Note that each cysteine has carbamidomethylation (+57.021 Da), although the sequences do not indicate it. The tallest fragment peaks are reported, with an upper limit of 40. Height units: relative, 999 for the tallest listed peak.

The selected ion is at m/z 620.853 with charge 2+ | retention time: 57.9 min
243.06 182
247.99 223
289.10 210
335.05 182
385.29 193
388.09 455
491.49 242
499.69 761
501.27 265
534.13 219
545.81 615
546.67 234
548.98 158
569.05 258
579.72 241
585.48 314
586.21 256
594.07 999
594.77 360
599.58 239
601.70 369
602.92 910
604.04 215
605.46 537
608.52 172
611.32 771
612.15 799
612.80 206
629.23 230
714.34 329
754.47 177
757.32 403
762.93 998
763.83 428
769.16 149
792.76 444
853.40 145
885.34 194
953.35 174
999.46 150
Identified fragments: [(243.06, "b2+"), (289.10, "y2+"), (388.09, "y3+"), (499.69, "y8++"), (501.27, "y4+"), (629.23, "y5+"), (757.32, "y6+"), (853.40, "b7+"), (885.34, "y7+")]
Proposed peptides:
#1 LELQQQLVNR: 0.99
Calculated monoisotopic mass: 1239.6935 Da
Matched intensity: 20%
From protein: Meiosis-specific nuclear structural protein 1 (PIBRA_LOCUS12168, A0A9P0TVS2)
Location: 174-183
Observed mass: 1239.691 Da
Residues the ladder does not order: L1-E2, N9-R10

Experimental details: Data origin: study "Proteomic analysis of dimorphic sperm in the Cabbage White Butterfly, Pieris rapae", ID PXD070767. Organism of origin: Pieris rapae rapae. Sample conditions: health: wild-caught adult male. Enzyme: trypsin. Data were collected with CID fragmentation on Orbitrap Fusion Lumos. Expect fragment mass errors of up to 0.5 m/z.